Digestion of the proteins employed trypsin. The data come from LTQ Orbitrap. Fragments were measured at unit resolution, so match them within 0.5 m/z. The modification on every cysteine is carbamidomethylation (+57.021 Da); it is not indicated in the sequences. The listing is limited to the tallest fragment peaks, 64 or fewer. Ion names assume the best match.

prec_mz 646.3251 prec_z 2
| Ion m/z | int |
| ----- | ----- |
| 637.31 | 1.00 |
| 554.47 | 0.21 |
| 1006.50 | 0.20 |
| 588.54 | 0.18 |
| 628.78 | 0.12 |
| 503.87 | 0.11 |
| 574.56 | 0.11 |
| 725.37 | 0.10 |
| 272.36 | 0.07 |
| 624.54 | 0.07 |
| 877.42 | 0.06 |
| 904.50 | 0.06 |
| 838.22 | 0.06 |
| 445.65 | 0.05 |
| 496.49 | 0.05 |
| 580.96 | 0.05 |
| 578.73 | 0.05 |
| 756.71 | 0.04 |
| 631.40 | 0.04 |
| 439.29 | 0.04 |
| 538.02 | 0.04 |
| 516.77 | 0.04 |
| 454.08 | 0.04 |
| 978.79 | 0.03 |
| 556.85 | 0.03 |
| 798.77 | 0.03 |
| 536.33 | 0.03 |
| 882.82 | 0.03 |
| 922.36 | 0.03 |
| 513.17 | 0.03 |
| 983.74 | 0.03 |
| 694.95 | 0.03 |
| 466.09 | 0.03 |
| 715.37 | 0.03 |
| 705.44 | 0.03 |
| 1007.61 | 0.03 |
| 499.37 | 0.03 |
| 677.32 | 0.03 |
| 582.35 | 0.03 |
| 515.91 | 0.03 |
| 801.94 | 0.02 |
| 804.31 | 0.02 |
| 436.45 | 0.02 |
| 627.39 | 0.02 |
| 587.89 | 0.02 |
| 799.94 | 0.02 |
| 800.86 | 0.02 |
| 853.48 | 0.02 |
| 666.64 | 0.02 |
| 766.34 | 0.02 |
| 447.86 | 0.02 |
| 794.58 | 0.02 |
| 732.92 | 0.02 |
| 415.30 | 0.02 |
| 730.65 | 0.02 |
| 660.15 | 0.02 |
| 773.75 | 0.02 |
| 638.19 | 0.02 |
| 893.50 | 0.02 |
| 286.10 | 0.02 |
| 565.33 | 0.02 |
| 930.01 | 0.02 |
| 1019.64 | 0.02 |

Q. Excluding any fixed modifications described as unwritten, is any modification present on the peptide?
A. Yes, the peptide has phosphorylation on S11.

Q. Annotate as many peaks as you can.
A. {"y2+": 272.36, "y3+": 439.29, "y7+": 725.37, "y10+": 1006.50, "y10++": 503.87, "y11++": 554.47, "b7+": 624.54, "b10+": 853.48, "y5-H3PO4+": 499.37, "y7-H3PO4+": 627.39, "b5-H2O+": 436.45, "b12-H3PO4+": 1019.64, "precursor-H2O++": 637.31, "y10+ 13C": 1007.61}

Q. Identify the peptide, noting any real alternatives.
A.
#1 LATPALGAASS[Phospho]PR: 98%

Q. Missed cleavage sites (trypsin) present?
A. The peptide contains none.